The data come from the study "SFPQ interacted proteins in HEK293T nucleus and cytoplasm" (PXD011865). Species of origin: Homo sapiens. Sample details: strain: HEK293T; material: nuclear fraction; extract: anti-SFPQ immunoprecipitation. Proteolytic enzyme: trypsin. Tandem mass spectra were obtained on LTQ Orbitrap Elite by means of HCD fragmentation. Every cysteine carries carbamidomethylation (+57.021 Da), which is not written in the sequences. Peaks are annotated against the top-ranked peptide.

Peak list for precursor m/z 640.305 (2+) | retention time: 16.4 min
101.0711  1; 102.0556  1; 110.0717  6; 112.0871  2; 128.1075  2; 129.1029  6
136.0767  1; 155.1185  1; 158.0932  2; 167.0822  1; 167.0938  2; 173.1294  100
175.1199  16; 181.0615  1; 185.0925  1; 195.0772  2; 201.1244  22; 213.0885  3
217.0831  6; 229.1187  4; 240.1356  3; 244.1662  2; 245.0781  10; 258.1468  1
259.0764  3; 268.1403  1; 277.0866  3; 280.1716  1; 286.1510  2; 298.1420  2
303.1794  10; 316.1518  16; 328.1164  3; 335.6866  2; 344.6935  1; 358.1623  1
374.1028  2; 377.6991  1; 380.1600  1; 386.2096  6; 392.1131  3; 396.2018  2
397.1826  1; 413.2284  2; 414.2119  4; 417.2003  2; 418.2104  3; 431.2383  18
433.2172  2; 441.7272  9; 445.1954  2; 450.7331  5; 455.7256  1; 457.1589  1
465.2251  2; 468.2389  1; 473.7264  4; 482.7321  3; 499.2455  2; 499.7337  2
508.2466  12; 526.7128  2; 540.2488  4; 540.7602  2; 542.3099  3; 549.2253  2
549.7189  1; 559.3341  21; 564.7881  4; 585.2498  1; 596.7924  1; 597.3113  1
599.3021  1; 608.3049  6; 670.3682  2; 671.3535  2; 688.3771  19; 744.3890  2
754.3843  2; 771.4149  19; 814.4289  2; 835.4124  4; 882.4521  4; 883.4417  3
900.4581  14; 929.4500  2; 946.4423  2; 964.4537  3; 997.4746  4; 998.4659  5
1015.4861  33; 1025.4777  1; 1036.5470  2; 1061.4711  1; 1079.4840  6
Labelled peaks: 175.1199 -> y1; 303.1794 -> y2; 431.2383 -> y3; 559.3341 -> y4; 688.3771 -> y5; 344.6935 -> y5++; 835.4124 -> y6; 418.2104 -> y6++; 964.4537 -> y7; 482.7321 -> y7++; 1079.4840 -> y8; 540.2488 -> y8++; 596.7924 -> y9++; 201.1244 -> b2; 316.1518 -> b3; 445.1954 -> b4; 158.0932 -> y1-NH3; 286.1510 -> y2-NH3; 413.2284 -> y3-H2O; 414.2119 -> y3-NH3; 542.3099 -> y4-NH3; 670.3682 -> y5-H2O; 671.3535 -> y5-NH3; 335.6866 -> y5-H2O++; 771.4149 -> y6-CH4SO; 386.2096 -> y6-CH4SO++; 900.4581 -> y7-CH4SO; 946.4423 -> y7-H2O; 450.7331 -> y7-CH4SO++; 473.7264 -> y7-H2O++; 1015.4861 -> y8-CH4SO; 1061.4711 -> y8-H2O; 508.2466 -> y8-CH4SO++; 564.7881 -> y9-CH4SO++; 298.1420 -> b3-H2O; 173.1294 -> a2; 417.2003 -> a4; 608.3049 -> p-CH4SO++; 217.0831 -> int(DE-CO); 229.1187 -> int(LD); 240.1356 -> int(EK-H2O); 245.0781 -> int(DE); 258.1468 -> int(EK); 259.0764 -> int(EM(ox)-H2O); 277.0866 -> int(EM(ox)); 358.1623 -> int(LDE); 374.1028 -> int(DEM(ox)-H2O); 392.1131 -> int(DEM(ox)); 101.0711 -> immonium Q; 102.0556 -> immonium E; 112.0871 -> immonium R-NH3
Top hit: SLDEM(ox)EKQQR - 0.99
Formula: C50H86N16O21S